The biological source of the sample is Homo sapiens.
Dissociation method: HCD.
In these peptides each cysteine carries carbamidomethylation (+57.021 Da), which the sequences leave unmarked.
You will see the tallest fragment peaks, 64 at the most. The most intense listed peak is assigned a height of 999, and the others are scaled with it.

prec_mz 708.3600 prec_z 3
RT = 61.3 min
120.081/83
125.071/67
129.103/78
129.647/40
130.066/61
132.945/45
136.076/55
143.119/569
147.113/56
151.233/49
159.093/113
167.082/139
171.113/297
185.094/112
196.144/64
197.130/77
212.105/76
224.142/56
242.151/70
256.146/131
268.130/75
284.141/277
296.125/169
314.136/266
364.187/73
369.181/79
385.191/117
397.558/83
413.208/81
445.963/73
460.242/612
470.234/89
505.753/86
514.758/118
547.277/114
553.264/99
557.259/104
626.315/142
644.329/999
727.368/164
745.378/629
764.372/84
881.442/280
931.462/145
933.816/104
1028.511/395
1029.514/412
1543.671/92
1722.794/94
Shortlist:
1. GLNPSPSEVITPWTPSPSEK (fairly confident)
Monoisotopic mass: 2122.0582 Da
Precursor mass error: -0.0 ppm
Explained intensity: 83%
Protein's organism: Homo sapiens
Measured neutral mass: 2122.058 Da
Fragment matches:
  644.329 y6
  745.378 y7
  460.242 y4
  143.119 a2
  1029.514 y9 M+1
  1028.511 y9
  171.113 b2
  881.442 b9
  284.141 int PW
  314.136 int PSE
  296.125 int PSE-H2O
  727.368 y7-H2O
  931.462 y8
  626.315 y6-H2O
  167.082 int PS-H2O
  256.146 int PW-CO
  514.758 y9++
  385.191 int TPW
  547.277 y5
  159.093 W immonium
  185.094 int PS
  505.753 y9-H2O++
  413.208 int PSEV
  369.181 int PSPS
  129.103 y1-H2O
  212.105 int NP
  268.130 b3-NH3
  364.187 y7-H2O++
  130.066 y2-NH3++
  147.113 y1